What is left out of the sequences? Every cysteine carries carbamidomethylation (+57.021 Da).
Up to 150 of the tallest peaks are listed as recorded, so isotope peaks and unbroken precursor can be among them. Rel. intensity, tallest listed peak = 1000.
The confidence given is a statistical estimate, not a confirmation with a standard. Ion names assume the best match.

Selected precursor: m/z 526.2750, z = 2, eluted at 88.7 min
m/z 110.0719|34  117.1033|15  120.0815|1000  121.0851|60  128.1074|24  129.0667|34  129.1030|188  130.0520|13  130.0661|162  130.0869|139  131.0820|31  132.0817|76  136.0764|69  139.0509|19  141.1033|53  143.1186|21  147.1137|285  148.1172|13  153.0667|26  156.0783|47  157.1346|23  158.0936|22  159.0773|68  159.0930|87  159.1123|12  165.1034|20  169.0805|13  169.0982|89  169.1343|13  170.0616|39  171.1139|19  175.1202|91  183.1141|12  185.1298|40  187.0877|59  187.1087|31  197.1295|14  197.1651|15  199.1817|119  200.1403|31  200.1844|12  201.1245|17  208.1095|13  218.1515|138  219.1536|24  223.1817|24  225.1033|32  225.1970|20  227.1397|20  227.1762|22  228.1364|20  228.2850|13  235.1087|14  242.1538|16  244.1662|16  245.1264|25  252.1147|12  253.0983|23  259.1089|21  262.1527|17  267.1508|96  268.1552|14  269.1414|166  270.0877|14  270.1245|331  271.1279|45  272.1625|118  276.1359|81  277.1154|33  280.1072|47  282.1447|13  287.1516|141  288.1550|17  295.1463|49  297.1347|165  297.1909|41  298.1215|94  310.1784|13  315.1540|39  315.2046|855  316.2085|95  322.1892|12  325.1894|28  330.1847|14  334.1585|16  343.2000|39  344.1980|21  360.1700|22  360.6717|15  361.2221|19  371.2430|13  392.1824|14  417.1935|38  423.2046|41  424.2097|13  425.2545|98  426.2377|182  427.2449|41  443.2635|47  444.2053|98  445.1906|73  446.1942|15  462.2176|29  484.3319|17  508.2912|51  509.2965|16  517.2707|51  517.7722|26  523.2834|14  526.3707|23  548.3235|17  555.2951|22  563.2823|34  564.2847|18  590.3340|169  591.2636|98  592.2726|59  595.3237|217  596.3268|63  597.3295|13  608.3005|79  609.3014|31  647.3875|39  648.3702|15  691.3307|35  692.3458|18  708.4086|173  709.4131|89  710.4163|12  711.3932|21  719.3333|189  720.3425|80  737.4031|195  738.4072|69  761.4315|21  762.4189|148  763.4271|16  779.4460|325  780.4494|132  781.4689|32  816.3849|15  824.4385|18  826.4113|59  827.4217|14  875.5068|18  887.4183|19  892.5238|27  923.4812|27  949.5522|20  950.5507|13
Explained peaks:
120.08	imm(F)
121.09	imm(F) isotope
129.10	y_1-H2O
130.09	y_1-NH3
141.10	internal PA-CO
147.11	y_1
148.12	y_1 isotope
159.09	imm(W)
169.10	internal PA
200.14	y_2-H2O
201.12	y_2-NH3
218.15	y_2
219.15	y_2 isotope
267.15	internal FF-CO
268.16	internal FF-CO isotope
276.14	internal FQ
287.15	a_2
288.16	a_2 isotope
295.15	internal FF
297.13	b_2-H2O
298.12	b_2-NH3
315.20	y_3
316.21	y_3 isotope
334.16	internal WF
423.20	internal FFQ
424.21	internal FFQ isotope
425.25	y_4-H2O
426.24	y_4-NH3
427.24	y_4-NH3 isotope
443.26	y_4
444.21	b_3-H2O
445.19	b_3-NH3
446.19	b_3-NH3 isotope
462.22	b_3
517.27	parent-H2O 2+
517.77	parent-H2O 2+ isotope
590.33	y_5
719.33	b_5-H2O
720.34	b_5-H2O isotope
737.40	y_6
738.41	y_6 isotope
816.38	b_6-H2O
887.42	b_7-H2O
923.48	y_7
Sequence: QWFFQPAK [confident, 99%]
Modifications: none
Precursor error: +6.4 ppm
Cleavages seen: 7 of 7
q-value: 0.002

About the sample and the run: The sample was obtained from Bombyx mori. Conditions of this sample: material: whole animal; time: egg, freshly laid (white); stage: egg. Proteins were cut into peptides with trypsin. Precursors were fragmented using HCD; instrument: Orbitrap Exploris 480.